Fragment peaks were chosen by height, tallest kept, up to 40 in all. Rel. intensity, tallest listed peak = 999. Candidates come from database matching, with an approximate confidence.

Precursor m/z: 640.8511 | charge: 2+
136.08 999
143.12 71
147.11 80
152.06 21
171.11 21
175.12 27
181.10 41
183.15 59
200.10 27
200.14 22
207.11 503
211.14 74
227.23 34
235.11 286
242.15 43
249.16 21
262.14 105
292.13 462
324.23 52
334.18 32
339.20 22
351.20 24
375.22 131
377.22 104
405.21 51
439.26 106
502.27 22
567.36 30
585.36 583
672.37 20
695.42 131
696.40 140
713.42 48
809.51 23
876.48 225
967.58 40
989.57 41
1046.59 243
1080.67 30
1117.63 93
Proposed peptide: YAGLYQPILDK, firm
Modifications: none
Formula: C61H93N13O17
Monoisotopic mass: 1279.6812 Da
Error: +5.0 ppm
Explained intensity: 91%
Cleavages seen: 9 of 10
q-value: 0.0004
Protein match: Nucleosome assembly protein 1-like 4a (nap1l4a, A0A2R8Q4J7)
Order not fixed by the main ion series: P7-I8
Fragment assignments: 136.08 (imm Y); 585.36 (y5); 207.11 (a2); 292.13 (b3); 235.11 (b2); 1046.59 (y9); 876.48 (y7); 375.22 (y3); 695.42 (y6-H2O); 439.26 (internal PILD); 262.14 (y2); 377.22 (a4); 1117.63 (y10); 147.11 (y1); 211.14 (internal PI); 143.12 (internal GL-CO); 183.15 (internal PI-CO); 324.23 (internal PIL); 405.21 (b4); 713.42 (y6); 242.15 (internal AGL); 989.57 (y8); 334.18 (internal GLY); 567.36 (y5-H2O); 502.27 (internal LYQP); 339.20 (internal QPI); 171.11 (internal GL)

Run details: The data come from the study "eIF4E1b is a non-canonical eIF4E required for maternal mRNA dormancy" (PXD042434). Biological source: Danio rerio. Enzymatic digestion was performed using trypsin. The fragments were produced by HCD.